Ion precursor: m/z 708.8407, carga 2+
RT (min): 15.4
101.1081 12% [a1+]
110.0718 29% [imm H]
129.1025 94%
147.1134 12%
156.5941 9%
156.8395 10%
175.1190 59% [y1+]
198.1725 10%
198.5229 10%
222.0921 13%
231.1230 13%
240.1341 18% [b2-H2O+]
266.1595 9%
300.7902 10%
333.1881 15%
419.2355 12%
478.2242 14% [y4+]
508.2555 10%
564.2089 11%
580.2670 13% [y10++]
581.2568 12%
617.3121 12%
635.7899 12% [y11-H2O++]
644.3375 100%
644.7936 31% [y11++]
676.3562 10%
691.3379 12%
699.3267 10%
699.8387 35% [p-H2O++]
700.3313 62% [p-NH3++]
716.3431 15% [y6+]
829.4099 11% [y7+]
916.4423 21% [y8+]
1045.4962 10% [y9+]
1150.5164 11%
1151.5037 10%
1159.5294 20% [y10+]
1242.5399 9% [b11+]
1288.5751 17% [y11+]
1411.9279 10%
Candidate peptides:
  KENESLTHSTDR [99%]
Modifications: none
Chemical formula: C56H93N19O24
Theoretical neutral mass: 1415.6641 Da
Protein: Palladin (PALLD, Q8WX93)
Observed mass: 1415.667 Da

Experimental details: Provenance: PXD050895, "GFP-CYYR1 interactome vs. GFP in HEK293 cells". Sample organism: Homo sapiens. Conditions of this sample: strain: HEK293; material: cell lysate; extract: GFP-Trap affinity pull-down. The protease used was trypsin. Instrument: Q Exactive HF-X (fragmentation by HCD).